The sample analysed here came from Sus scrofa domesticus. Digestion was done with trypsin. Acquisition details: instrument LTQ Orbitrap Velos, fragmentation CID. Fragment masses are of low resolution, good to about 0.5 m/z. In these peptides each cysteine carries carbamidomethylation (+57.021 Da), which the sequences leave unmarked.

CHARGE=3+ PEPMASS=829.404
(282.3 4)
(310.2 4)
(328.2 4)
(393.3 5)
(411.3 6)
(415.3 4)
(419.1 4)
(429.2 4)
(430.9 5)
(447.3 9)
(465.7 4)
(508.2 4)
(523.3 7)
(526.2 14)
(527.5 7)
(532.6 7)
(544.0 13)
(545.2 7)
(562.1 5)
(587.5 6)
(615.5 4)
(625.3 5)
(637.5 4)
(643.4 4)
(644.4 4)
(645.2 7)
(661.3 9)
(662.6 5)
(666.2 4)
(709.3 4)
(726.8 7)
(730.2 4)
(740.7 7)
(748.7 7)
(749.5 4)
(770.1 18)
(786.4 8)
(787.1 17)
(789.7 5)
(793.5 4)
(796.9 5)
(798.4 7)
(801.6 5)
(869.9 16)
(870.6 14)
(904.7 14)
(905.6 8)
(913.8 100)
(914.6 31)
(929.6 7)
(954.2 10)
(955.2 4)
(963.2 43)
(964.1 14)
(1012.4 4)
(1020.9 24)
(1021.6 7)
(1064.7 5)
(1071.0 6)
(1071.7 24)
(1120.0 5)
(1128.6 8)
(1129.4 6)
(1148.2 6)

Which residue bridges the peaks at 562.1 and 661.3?
They sit 99.2 apart, and that matches valine (V) (residue mass 99.1).

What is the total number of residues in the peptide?
Its length is 22 residues.

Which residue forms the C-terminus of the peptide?
The residue is lysine (K).

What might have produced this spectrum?
[+42.0106]-STDTDVSLSSYDEDQGSKLIRK (0.99)

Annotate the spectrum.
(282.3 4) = none
(310.2 4) = none
(328.2 4) = b3-H2O
(393.3 5) = none
(411.3 6) = none
(415.3 4) = none
(419.1 4) = none
(429.2 4) = b4-H2O
(430.9 5) = none
(447.3 9) = b4
(465.7 4) = none
(508.2 4) = none
(523.3 7) = none
(526.2 14) = none
(527.5 7) = none
(532.6 7) = none
(544.0 13) = none
(545.2 7) = none
(562.1 5) = b5
(587.5 6) = none
(615.5 4) = none
(625.3 5) = none
(637.5 4) = none
(643.4 4) = none
(644.4 4) = none
(645.2 7) = none
(661.3 9) = b6
(662.6 5) = none
(666.2 4) = none
(709.3 4) = none
(726.8 7) = none
(730.2 4) = none
(740.7 7) = none
(748.7 7) = none
(749.5 4) = none
(770.1 18) = y13++
(786.4 8) = none
(787.1 17) = none
(789.7 5) = none
(793.5 4) = none
(796.9 5) = none
(798.4 7) = none
(801.6 5) = y7
(869.9 16) = y15++
(870.6 14) = none
(904.7 14) = y16-H2O++
(905.6 8) = none
(913.8 100) = y16++
(914.6 31) = none
(929.6 7) = y8
(954.2 10) = y17-H2O++
(955.2 4) = none
(963.2 43) = y17++
(964.1 14) = none
(1012.4 4) = none
(1020.9 24) = y18++
(1021.6 7) = none
(1064.7 5) = none
(1071.0 6) = y19++
(1071.7 24) = none
(1120.0 5) = none
(1128.6 8) = y20++
(1129.4 6) = none
(1148.2 6) = none

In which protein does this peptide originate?
HIG1 hypoxia inducible domain family member 1A (HIGD1A, A0A8D0W5D7), residues 2 to 23.

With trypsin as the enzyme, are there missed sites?
2 in total, after K18 and R21.